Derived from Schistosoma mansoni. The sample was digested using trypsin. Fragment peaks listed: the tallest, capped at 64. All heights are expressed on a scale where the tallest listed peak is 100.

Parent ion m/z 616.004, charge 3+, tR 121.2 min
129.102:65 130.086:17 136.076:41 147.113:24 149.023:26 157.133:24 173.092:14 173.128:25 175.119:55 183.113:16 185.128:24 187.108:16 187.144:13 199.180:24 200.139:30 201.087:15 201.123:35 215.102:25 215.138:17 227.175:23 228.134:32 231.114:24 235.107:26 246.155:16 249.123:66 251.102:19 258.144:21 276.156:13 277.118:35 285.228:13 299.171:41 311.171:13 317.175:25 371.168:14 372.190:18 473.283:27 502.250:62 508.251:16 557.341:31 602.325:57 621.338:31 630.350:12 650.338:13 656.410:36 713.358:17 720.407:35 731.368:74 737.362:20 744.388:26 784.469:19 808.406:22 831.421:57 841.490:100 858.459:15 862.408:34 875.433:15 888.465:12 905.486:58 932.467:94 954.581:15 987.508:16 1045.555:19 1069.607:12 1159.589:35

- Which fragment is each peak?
  129.102 (y1-H2O) | 130.086 (y1-NH3) | 147.113 (y1) | 249.123 (a2) | 258.144 (y2-H2O) | 276.156 (y2) | 277.118 (b2) | 299.171 (internal AIN) | 372.190 (b3-H2O) | 502.250 (y4) | 630.350 (y5) | 744.388 (y7) | 831.421 (y8) | 932.467 (y9) | 1045.555 (y10) | 1159.589 (y11)

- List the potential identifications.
  EFLLAINITSGGKPEEK 99%
Probable co-eluting peptide: AKLESTLDEMEENLAR, 3+, precursor 616.97. Ions: 175.119 (y1) | 200.139 (b2) | 246.155 (y2) | 473.283 (y4) | 602.325 (y5) | 731.368 (y6) | 858.459 (b8) | 862.408 (y7)